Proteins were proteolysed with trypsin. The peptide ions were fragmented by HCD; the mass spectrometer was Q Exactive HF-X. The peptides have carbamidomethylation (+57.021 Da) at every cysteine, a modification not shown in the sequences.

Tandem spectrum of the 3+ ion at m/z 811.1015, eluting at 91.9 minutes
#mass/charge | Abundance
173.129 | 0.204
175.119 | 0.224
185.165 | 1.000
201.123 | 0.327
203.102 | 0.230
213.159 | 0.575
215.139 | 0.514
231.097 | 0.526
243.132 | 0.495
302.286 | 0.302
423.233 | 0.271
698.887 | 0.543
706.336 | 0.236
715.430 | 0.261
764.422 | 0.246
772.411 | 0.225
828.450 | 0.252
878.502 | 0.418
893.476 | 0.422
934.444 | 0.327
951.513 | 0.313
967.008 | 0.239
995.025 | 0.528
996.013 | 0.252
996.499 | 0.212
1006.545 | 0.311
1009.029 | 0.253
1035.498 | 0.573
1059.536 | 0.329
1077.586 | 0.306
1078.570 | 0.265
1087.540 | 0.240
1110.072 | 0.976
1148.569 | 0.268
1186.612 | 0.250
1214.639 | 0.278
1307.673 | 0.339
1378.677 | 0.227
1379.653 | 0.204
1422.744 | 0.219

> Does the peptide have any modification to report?
No, there is none to report.

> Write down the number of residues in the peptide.
21 residues.

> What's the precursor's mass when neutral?
2430.283 Da, found by subtracting 1.00728 from the m/z and multiplying the difference by 3.

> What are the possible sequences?
VLTEGFELAKEHALELLDTFR, probability 99%

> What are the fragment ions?
175.119 (y1), 423.233 (y3), 764.422 (y6), 893.476 (y7), 1006.545 (y8), 1077.586 (y9), 1214.639 (y10), 828.450 (y14++), 995.025 (y17++), 1059.536 (y18++), 1110.072 (y19++), 213.159 (b2), 996.013 (b18-H2O++), 996.499 (b18-NH3++), 185.165 (a2), 203.102 (int. TE-CO), 215.139 (int. LT), 231.097 (int. TE), 243.132 (int. EL)

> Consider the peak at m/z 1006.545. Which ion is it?
The identity of the m/z 1006.545 peak is y8: the last 8 residues (LELLDTFR), charge 1+.

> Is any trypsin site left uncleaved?
Cleavage was missed after K10, for a total of 1.

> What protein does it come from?
Uncharacterized protein (Esi_0220_0042, D8LIP0), residues 119 to 139.